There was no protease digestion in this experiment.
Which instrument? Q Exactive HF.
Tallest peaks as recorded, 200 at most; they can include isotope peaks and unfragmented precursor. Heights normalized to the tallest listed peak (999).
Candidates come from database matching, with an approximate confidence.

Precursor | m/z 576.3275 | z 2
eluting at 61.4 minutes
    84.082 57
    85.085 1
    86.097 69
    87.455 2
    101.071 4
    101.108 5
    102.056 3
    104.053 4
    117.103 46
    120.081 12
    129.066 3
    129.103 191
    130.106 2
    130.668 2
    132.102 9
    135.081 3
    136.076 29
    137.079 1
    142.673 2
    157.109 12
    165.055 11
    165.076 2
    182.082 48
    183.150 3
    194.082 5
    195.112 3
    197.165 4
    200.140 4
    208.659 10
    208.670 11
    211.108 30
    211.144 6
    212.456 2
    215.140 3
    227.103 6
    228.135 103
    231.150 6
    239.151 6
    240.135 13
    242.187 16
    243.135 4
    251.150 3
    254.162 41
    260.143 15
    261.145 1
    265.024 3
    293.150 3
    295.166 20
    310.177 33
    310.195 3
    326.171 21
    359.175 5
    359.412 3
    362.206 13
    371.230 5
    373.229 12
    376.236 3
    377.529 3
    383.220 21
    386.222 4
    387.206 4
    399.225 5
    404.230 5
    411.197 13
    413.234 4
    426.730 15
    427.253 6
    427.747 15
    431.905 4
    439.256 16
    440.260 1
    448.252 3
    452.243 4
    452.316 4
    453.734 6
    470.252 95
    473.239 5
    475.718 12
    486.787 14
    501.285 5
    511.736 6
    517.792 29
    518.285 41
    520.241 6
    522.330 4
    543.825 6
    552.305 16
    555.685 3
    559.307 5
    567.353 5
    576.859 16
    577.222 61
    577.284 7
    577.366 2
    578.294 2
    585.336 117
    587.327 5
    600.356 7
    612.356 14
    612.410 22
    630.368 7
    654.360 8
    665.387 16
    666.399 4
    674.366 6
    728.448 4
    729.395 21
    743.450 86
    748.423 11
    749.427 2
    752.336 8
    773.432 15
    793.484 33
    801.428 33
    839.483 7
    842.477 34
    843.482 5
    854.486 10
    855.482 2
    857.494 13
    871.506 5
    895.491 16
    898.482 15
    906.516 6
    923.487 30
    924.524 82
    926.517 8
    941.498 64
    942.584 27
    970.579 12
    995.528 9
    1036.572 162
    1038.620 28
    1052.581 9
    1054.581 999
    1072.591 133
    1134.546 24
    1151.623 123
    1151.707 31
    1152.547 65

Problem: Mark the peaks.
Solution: 84.082 immonium K-NH3, 85.085 immonium K-NH3 isotope, 86.097 immonium L/I, 101.071 immonium Q, 101.108 immonium K, 102.056 immonium E, 104.053 immonium M, 136.076 immonium Y, 137.079 immonium Y isotope, 182.082 y1, 200.140 a2, 211.108 b2-NH3, 228.135 b2, 295.166 y2, 359.175 b3, 517.792 y8-H2O++, 518.285 y8-NH3++, 552.305 y4, 600.356 b5, 665.387 y5, 728.448 b6, 793.484 y6, 839.483 b7-H2O, 857.494 b7, 906.516 y7-H2O, 924.524 y7, 942.584 a8, 970.579 b8, 1052.581 y8

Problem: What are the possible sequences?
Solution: VQMKIKELY
Match confidence: 0.99
Probable second peptide in the scan: KQFPEVIKY/2 at m/z 576.33, with 310.177 y2, 404.230 b3, 501.285 b4, 522.330 y4, 729.395 b6, 748.423 y6, 842.477 b7, 895.491 y7